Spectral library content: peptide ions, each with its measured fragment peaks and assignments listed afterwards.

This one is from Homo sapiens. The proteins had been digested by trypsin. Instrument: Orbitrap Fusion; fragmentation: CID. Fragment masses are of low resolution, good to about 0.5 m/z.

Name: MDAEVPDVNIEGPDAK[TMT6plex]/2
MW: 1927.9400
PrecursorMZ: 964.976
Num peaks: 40
376.26 7 y1
447.28 14 b4 or y2
546.21 15 b5
630.33 10
658.32 7
659.40 9 y4
692.61 70 y11^2
693.41 14
716.50 29 y5
717.41 17 y5 isotope
742.28 25 y12^2
785.66 26
842.28 15 y14^2
845.46 26 y6
846.42 11 y6 isotope
857.33 15 b8
858.36 10 b8 isotope
915.26 45
916.06 12
940.88 6
941.58 7 y7-17
947.45 6
956.85 5
1066.43 6 b10-18
1072.62 29 y8
1073.59 26
1084.55 17 b10
1085.54 14 b10 isotope
1086.52 6
1100.69 7
1172.77 7
1197.54 14
1213.57 7 b11
1214.52 13
1271.70 7
1272.68 5
1299.76 8
1383.77 73 y11
1384.72 100
1385.71 24
Estimated confidence: 99%

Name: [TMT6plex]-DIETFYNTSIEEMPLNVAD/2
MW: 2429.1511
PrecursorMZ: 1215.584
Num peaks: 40
628.37 33 y6
629.40 16 y6 isotope
688.39 5 b4
759.36 10 y7
760.34 5 y7 isotope
835.46 10 b5
836.48 6 b5 isotope
998.52 8 b6
999.51 6
1017.50 30 y9
1018.53 21 y9 isotope
1019.51 5
1105.11 12
1112.71 5 b7
1113.95 100
1114.58 21
1130.53 4 y10
1131.61 4
1140.41 4
1141.27 5
1149.40 10
1196.08 9
1198.79 5
1318.48 4
1372.60 4
1395.75 5 b10-18
1396.68 7 b10-17
1413.80 28 b10
1414.76 31
1415.76 8
1433.65 9
1542.86 6 b11
1543.77 7 b11 isotope
1595.64 6 y14
1596.79 5 y14 isotope
1671.79 9 b12
1672.83 15
1802.86 27 b13
1803.91 50
1804.99 16
Estimated confidence: 99%